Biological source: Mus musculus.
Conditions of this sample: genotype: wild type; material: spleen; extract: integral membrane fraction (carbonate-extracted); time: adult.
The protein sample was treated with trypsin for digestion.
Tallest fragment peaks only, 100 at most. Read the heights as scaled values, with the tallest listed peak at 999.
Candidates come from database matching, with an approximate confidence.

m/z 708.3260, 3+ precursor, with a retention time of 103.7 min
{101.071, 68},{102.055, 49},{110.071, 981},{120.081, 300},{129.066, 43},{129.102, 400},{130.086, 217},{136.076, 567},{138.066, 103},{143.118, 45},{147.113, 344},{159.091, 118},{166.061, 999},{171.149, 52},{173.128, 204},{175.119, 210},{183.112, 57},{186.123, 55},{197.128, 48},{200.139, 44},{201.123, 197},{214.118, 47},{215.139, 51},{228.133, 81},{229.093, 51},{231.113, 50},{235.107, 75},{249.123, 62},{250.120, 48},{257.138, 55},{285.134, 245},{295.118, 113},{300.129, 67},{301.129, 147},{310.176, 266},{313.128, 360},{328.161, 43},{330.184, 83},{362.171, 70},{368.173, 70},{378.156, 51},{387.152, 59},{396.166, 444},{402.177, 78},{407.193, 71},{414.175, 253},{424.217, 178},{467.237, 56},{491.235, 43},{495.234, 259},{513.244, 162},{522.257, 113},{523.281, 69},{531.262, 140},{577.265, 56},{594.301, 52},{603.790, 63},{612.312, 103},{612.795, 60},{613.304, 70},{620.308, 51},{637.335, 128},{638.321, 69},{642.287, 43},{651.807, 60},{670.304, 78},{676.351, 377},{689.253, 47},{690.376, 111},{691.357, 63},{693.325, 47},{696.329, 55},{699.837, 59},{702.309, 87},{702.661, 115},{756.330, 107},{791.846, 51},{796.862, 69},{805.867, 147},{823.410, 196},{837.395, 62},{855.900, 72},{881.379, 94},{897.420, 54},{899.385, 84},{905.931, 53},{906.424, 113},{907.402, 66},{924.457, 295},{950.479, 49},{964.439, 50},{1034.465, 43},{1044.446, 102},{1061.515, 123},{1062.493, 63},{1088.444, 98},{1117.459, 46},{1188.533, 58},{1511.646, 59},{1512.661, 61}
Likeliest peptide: [Formyl]-HFTVVGDDYHTWNVNYK
Posterior probability: 90%
Molecular formula: C98H131N25O29
Theoretical neutral mass: 2121.9545 Da
Precursor mass error: +0.8 ppm
Cleavages seen: 15 of 16
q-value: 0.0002
Protein: Voltage-gated hydrogen channel 1 (Hvcn1, Q3U2S8)
Annotated peaks: 110.071 [immonium H] | 120.081 [immonium F] | 129.102 [y1-H2O] | 130.086 [y1-NH3] | 136.076 [immonium Y] | 138.066 [a1] | 147.113 [y1] | 159.091 [immonium W] | 166.061 [b1] | 173.128 [internal-TV-CO] | 183.112 [internal-TV-H2O] | 186.123 [internal-NV-CO] | 201.123 [internal-TV] | 214.118 [internal-NV] | 231.113 [internal-FT-H2O] | 249.123 [internal-FT] | 285.134 [a2] | 295.118 [b2-H2O] | 301.129 [internal-YH] | 310.176 [y2] | 313.128 [b2] | 328.161 [internal-NVN] | 387.152 [internal-VGDD] | 396.166 [b3-H2O] | 402.177 [internal-YHT] | 407.193 [y3-NH3] | 414.175 [b3] | 424.217 [y3] | 495.234 [b4-H2O] | 513.244 [b4] | 522.257 [y8-H2O(2+)] | 523.281 [y4] | 531.262 [y8(2+)] | 594.301 [b5-H2O] | 603.790 [y9-H2O(2+)] | 612.312 [b5] | 612.795 [y9(2+)] | 620.308 [y5-NH3] | 637.335 [y5] | 670.304 [y10(2+)] | 702.309 [precursor-H2O(3+)] | 702.661 [precursor-NH3(3+)] | 756.330 [y12(2+)] | 791.846 [b13-H2O(2+)] | 796.862 [y13-H2O(2+)] | 805.867 [y13(2+)] | 823.410 [y6] | 881.379 [b8-H2O] | 897.420 [y15-NH3(2+)] | 899.385 [b8] | 905.931 [y15(2+)] | 907.402 [b15(2+)] | 924.457 [y7] | 1044.446 [b9-H2O] | 1061.515 [y8] | 1511.646 [y12] | 1512.661 [y12+i]